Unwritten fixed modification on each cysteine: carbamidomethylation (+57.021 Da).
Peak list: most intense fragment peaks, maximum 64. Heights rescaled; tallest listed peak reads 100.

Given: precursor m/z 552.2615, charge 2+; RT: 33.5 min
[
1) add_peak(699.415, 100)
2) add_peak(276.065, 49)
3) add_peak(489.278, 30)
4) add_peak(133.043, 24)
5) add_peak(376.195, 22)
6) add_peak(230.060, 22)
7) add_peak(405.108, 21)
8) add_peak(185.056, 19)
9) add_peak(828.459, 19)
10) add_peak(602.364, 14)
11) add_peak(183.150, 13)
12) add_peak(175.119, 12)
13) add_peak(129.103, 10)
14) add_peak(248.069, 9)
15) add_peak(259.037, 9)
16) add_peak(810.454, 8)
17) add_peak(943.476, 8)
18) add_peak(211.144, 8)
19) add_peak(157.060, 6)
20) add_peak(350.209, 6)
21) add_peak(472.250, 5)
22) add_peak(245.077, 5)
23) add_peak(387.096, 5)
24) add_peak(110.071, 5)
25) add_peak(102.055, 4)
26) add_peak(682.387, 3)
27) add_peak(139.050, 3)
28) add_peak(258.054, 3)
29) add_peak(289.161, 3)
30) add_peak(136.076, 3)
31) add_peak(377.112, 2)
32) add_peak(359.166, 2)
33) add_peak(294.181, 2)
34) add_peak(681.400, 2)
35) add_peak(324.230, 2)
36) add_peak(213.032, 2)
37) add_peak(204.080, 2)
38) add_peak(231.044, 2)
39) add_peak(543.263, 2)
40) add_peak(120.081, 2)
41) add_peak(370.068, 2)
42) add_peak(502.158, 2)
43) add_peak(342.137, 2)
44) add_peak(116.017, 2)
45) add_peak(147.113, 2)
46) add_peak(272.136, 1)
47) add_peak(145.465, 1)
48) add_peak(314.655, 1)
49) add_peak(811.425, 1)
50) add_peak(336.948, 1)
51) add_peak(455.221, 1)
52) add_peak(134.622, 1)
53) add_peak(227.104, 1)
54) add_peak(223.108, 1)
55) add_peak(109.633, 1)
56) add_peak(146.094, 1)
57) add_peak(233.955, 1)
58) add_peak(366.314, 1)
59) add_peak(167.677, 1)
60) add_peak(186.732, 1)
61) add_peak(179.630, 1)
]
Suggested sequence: CDEPILSNR [very high]
PTMs: only the fixed ones
Molecular formula: C44H74N14O17S
Protein match: Phosphatidylethanolamine-binding protein 1 (PEBP1, P30086)
Location: 133-141
Measured neutral mass: 1102.508 Da
Marked peaks:
699.415  y6
276.065  b2
489.278  y4
133.043  a1
376.195  y3
405.108  b3
828.459  y7
602.364  y5
183.150  internal PI-CO
175.119  y1
248.069  a2
810.454  y7-H2O
943.476  y8
211.144  internal PI
350.209  y6++
472.250  y8++
245.077  internal DE
387.096  b3-H2O
102.055  Imm-E
682.387  y6-NH3
258.054  b2-H2O
289.161  y2
377.112  a3
359.166  y3-NH3
681.400  y6-H2O
324.230  internal PIL
543.263  p-H2O++
502.158  b4
272.136  y2-NH3
811.425  y7-NH3
227.104  internal EP

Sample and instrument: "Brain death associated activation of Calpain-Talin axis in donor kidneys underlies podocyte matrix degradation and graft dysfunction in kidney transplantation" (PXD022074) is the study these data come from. Organism: Homo sapiens. Conditions of this sample: run type: fraction series; material: kidney cortex biopsy, pooled; fraction: gel slice 20. The proteins were cleaved with trypsin. The instrument in this experiment was Q Exactive HF.